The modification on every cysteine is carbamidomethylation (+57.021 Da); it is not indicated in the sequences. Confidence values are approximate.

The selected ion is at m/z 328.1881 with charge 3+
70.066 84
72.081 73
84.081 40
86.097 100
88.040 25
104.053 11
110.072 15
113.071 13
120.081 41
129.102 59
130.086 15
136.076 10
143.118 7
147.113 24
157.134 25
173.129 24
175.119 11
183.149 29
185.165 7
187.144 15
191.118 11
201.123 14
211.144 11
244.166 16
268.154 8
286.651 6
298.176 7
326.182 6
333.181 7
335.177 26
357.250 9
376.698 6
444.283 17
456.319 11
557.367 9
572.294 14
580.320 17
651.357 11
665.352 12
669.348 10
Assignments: 86.097 = immonium L/I, 70.066 = immonium P, 72.081 = immonium V, 183.149 = internal LP-CO, 335.177 = y5^2, 173.129 = a2, 110.072 = immonium H, 201.123 = b2, 572.294 = y4, 211.144 = internal LP, 175.119 = y1, 669.348 = y5, 136.076 = immonium Y, 286.651 = y4^2
Suggested sequence: VTLPPHYR (95%)
Modifications: none
Matched intensity: 50%
Source protein: Large ribosomal subunit protein uL24m (MRPL24, Q96A35)
Protein's organism: Homo sapiens
Observed mass: 981.542 Da

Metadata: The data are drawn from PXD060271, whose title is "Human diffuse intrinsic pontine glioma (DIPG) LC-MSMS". Species: Homo sapiens. The proteins had been digested by trypsin. Acquisition details: instrument Q Exactive HF, fragmentation HCD.